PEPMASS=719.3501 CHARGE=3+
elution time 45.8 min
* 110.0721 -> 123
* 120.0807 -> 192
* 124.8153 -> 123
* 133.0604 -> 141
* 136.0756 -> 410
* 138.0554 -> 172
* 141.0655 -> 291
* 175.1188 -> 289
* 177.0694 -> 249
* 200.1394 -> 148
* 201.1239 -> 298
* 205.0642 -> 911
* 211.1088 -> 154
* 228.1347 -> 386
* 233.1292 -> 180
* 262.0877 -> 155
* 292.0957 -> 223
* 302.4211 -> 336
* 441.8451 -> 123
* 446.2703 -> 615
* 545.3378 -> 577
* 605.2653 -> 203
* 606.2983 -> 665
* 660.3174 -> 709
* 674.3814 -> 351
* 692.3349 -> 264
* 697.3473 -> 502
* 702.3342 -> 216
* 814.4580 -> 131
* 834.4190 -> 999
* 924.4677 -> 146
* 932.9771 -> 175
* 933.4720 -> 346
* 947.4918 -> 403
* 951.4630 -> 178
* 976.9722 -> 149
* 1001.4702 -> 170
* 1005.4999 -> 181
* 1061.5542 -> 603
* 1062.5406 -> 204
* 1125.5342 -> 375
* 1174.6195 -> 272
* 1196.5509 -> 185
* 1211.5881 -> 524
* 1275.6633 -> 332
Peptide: M(ox)GSSTSEK(cam)TLNIC(cam)EVGTIR
Match probability: 65%
Runners-up: M(ox)GSSTSE(cam)KTLNIC(cam)EVGTIR, 5%
The site of the modification is ambiguous.
Observed mass: 2155.028 Da
Assigned peaks for the leading candidate: y_1 = 175.12; y_4 = 446.27; y_5 = 545.34; y_6 = 674.38; y_7 = 834.42; y_8 = 947.49; y_9 = 1061.55; y_10 = 1174.62; y_11 = 1275.66; y_16++ = 932.98; b_2 = 205.06; b_3 = 292.10; b_11++ = 605.27; y_16-NH3++ = 924.47; b_2-CH4SO = 141.07; a_2 = 177.07; internal LN-CO = 200.14; internal LN = 228.13; y_16++ M+1 = 933.47

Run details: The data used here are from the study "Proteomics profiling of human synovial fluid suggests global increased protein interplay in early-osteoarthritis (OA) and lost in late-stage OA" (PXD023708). This sample is of Homo sapiens origin. Sample conditions: material: synovial fluid; clinical group: knee osteoarthritis. Proteins were proteolysed with trypsin. Fragmentation by HCD; spectra measured on Q Exactive HF-X.